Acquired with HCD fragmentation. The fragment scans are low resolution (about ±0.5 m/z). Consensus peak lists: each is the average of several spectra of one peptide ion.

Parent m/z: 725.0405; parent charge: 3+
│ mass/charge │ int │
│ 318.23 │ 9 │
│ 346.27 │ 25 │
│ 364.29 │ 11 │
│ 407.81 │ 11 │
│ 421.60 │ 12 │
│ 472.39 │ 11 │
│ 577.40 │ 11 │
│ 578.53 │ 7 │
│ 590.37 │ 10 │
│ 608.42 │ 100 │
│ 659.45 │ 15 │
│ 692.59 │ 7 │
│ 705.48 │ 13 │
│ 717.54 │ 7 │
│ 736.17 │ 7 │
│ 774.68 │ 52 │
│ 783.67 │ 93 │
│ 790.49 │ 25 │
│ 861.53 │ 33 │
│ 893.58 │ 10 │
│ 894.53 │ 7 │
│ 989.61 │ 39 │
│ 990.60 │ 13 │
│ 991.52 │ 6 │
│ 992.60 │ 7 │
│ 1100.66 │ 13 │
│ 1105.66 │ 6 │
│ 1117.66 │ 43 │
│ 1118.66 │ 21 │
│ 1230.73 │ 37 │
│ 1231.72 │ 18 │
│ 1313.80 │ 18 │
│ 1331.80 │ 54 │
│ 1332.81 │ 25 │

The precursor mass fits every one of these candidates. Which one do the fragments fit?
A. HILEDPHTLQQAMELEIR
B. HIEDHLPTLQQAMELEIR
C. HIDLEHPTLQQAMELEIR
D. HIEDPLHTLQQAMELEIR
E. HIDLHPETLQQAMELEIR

HILEDPHTLQQAMELEIR, labeled A. b and y ions with a match: 14 for A, 10 for B, 12 for C, 11 for D and 10 for E.

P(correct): 99%
Fragment ions: b3-18 = 346.27 | b3 = 364.29 | b7^2+ = 421.60 | b8^2+ = 472.39 | b5-18 = 590.37 | b5 = 608.42 | y5 = 659.45 | b12^2+ = 692.59 | b6 = 705.48 | y13-18^2+ = 774.68 | y13^2+ = 783.67 | y6 = 790.49 | y7 = 861.53 | y8 = 989.61 | y8 isotope = 990.60 | y9-17 = 1100.66 | y9 = 1117.66 | y9 isotope = 1118.66 | y10 = 1230.73 | y10 isotope = 1231.72 | y11-18 = 1313.80 | y11 = 1331.80 | y11 isotope = 1332.81